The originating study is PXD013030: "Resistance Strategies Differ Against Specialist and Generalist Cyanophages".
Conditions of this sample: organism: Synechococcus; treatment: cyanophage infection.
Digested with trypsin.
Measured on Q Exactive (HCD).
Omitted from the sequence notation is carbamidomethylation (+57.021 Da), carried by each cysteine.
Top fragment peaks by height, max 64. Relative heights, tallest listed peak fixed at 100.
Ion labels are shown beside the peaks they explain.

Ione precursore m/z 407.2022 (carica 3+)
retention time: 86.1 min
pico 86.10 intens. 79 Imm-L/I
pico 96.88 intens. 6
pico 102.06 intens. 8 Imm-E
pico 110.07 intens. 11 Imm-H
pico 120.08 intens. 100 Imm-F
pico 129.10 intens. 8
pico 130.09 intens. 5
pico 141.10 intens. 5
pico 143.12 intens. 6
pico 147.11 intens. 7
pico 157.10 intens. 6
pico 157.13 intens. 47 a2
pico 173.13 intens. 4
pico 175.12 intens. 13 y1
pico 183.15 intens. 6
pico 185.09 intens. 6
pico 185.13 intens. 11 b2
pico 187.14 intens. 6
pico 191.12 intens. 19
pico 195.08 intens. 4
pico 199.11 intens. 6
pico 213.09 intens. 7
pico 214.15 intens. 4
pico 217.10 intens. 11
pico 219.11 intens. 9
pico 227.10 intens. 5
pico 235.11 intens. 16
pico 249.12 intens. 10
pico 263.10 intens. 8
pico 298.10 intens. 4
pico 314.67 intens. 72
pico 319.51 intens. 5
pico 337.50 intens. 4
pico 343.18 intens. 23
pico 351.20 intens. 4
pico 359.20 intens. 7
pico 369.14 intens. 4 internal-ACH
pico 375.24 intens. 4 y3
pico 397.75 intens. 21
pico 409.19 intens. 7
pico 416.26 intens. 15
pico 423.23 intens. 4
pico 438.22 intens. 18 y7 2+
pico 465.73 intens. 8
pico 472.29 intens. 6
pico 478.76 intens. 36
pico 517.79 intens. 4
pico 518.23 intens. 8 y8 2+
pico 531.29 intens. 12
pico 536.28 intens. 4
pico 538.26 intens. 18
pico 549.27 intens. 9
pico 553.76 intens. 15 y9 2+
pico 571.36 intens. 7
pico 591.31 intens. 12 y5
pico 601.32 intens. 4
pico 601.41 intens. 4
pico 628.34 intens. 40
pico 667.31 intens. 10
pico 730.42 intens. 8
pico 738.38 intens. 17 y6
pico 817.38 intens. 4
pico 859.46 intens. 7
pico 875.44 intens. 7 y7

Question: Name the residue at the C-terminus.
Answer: Arginine [R].

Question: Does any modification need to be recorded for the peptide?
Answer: None.

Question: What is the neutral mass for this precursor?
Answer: 1218.585 Da, calculated as (m/z − 1.00728) × 3.

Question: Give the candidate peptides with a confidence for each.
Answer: IACHFSELSR
Estimated confidence: 99%
Other possibilities: none